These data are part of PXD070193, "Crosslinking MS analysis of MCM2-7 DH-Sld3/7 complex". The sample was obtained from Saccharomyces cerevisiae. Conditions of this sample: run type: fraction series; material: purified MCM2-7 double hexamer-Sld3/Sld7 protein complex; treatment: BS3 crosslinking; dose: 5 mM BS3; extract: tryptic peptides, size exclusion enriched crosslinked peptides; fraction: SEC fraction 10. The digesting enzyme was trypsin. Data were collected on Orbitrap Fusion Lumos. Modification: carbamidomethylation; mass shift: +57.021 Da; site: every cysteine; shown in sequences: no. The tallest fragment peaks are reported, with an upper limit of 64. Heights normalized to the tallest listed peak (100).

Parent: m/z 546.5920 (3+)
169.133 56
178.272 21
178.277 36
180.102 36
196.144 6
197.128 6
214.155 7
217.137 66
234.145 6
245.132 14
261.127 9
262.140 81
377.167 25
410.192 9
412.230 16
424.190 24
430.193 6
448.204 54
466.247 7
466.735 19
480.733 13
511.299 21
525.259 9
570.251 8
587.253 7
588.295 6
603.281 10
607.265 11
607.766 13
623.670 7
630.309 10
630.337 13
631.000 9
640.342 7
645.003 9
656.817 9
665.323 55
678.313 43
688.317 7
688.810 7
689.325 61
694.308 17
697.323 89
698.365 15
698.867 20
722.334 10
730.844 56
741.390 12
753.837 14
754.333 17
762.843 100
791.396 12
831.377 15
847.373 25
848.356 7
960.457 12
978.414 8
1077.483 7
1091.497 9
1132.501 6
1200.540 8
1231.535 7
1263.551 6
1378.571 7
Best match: IM[Oxidation]SDRNNLMVADDK (almost certain, 99%)
Calculated mass: 1636.7549 Da
Backbone bonds with an ion: 9 of 13
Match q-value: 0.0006
Protein: DNA replication licensing factor MCM3 (MCM3, P24279)
Position in protein: 954-967
Taxon: Saccharomyces cerevisiae
Measured neutral mass: 1636.754 Da
Order not shown by the fragments: S3-D4, R5-N7, D13-K14
Matched peaks:
b2-CH4SO: 197.128
b2: 261.127
y2: 262.140
y3: 377.167
b7²⁺: 424.190
y4-H2O: 430.193
y4: 448.204
b8²⁺: 480.733
p-CH4SO³⁺: 525.259
y10²⁺: 588.295
y6: 678.313
y12²⁺: 689.325
y13-CH4SO²⁺: 730.844
y13-H2O²⁺: 753.837
y13-NH3²⁺: 754.333
y13²⁺: 762.843
y7: 791.396
b7: 847.373
b8: 960.457
b9: 1091.497